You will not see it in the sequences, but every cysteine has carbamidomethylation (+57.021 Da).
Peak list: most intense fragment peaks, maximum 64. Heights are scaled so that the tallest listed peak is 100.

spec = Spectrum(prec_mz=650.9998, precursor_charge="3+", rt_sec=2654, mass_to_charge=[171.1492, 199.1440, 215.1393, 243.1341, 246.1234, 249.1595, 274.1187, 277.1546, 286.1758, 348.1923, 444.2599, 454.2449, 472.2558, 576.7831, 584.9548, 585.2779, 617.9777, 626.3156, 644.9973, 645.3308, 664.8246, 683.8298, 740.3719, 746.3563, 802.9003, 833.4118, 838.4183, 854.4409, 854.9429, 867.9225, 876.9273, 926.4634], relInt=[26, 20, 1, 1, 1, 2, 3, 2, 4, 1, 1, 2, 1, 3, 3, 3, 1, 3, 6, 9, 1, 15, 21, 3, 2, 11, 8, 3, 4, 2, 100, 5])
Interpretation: VVSWIDVYTRATCQPR, probability 90%
Elemental formula: C86H135N25O25S
Calculated mass: 1949.9782 Da
Precursor error: -0.3 ppm
Intensity explained: 88%
Precursor neutral mass: 1949.978 Da
Ions assigned: {"a2": 171.1492, "b2": 199.1440, "internal SW-CO": 246.1234, "internal SW": 274.1187, "b3": 286.1758, "a4": 444.2599, "b4-H2O": 454.2449, "b4": 472.2558, "y9^2": 576.7831, "y14^3": 584.9548, "y15^3": 617.9777, "y10^2": 626.3156, "precursor-H2O^3": 644.9973, "precursor-H2O^3 isotope": 645.3308, "y11^2": 683.8298, "y12^2": 740.3719, "y13^2": 833.4118, "y14-H2O^2": 867.9225, "y14^2": 876.9273, "y15^2": 926.4634}

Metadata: Sample details: run type: standard. Fragmentation | HCD. Source: synthetic peptides.